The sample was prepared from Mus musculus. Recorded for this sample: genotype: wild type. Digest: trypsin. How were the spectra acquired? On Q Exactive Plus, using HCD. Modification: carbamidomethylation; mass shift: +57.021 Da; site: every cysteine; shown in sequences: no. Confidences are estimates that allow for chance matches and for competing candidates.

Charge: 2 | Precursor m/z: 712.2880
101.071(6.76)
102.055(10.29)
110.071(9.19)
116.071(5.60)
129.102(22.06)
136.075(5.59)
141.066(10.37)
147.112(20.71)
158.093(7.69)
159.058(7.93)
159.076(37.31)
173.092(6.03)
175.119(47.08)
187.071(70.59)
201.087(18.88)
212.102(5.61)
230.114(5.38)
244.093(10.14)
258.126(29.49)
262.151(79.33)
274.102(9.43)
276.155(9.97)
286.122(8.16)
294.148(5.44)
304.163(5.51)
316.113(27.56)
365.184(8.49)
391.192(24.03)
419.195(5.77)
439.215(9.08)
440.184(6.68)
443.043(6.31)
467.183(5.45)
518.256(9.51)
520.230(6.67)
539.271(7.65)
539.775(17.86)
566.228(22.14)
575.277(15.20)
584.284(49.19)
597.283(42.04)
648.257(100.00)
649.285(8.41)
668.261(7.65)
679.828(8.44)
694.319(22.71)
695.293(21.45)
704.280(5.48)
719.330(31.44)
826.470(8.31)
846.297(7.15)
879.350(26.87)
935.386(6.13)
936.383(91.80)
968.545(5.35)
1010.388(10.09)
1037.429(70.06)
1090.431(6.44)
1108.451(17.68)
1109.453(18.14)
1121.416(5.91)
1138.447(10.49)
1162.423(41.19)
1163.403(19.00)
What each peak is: 175.12 (y1 +R), 304.16 (y2 +Q[Deamidated]), 391.19 (y3 +S), 520.23 (y4 +E), 719.33 (y6 +AQ), 879.35 (y7 +C), 440.18 (y7^2), 936.38 (y8 +G), 1037.43 (y9 +T), 187.07 (b2 +GE), 316.11 (b3 +E), 158.09 (y1-NH3), 159.08 (a2), 212.10 (int(ATG-H2O)), 230.11 (int(ATG)), 101.07 (Imm-Q), 102.06 (Imm-E)
Best hit: GEEATGCAQESQ[Deamidated]R
Match confidence: very strong, 99%
Close rivals: -
Modified residues: deamidation on Q12
Molecular formula: C53H86N18O26S
Theoretical neutral mass: 1422.5681 Da
Mass error: -4.7 ppm
Backbone bonds with an ion: 10 of 12
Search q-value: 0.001
Protein's organism: Mus musculus
Stretches of unproven order: G1-E2, A8-Q9